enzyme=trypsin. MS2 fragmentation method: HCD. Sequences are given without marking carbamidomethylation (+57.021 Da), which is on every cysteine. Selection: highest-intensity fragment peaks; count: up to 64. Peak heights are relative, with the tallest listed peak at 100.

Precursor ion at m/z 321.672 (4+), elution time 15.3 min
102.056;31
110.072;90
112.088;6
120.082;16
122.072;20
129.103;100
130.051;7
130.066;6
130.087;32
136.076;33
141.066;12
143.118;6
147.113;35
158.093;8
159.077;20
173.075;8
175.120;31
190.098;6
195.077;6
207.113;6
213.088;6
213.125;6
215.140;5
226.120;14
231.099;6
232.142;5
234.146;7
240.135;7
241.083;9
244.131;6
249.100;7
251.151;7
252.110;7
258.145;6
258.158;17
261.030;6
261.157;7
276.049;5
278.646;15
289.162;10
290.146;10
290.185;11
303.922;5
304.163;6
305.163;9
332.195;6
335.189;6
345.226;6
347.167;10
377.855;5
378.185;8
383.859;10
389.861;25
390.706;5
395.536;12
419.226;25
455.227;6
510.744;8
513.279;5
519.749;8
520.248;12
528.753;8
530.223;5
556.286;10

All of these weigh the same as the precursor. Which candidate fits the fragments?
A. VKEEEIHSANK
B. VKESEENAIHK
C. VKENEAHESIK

A, which is VKEEEIHSANK.

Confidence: near certain, 99%
Ion assignments:
  129.103 y1-18
  110.072 imm. H
  147.113 y1
  130.087 y1-17
  102.056 imm. E
  419.226 y4
  278.646 y5^2
  395.536 y10^3
  556.286 y5
  519.749 y9-18^2
  528.753 y9^2
  261.157 y2
  244.131 y2-17
  455.227 y8-18^2
  335.189 y6^2
  332.195 y3
  390.706 y7-18^2